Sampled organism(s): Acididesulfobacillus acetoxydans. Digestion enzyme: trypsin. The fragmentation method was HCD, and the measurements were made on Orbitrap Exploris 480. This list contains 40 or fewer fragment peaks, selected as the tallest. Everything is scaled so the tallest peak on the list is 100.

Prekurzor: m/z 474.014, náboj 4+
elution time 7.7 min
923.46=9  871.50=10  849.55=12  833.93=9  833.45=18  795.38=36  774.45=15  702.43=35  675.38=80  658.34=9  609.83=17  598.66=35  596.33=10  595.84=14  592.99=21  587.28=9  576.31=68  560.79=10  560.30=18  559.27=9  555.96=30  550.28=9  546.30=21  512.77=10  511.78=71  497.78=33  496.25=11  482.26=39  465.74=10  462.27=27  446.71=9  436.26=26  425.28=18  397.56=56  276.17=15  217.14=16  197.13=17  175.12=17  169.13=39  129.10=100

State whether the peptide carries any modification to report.
None to report.

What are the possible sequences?
1. VKGTVDREHPVVNSVTR, probability 0.99

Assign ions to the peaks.
m/z 169.13: internal PV-CO
m/z 175.12: y1+
m/z 197.13: internal PV
m/z 276.17: y2+
m/z 436.26: y8++
m/z 462.27: y4+
m/z 511.78: b9++
m/z 555.96: y15+++
m/z 560.30: b10++
m/z 560.79: y10-NH3++
m/z 576.31: y5+
m/z 598.66: y16+++
m/z 609.83: b11++
m/z 675.38: y6+
m/z 774.45: y7+
m/z 871.50: y8+

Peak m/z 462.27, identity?
The ion y4+ gives the peak at m/z 462.27; it corresponds to the last 4 residues (SVTR), charge 1+.

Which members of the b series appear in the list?
b9, b10 and b11.

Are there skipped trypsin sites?
2 in total, after K2 and R7.

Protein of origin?
NADH-quinone oxidoreductase (DEACI_0889, A0A8S0WHH3), residues 85 to 101.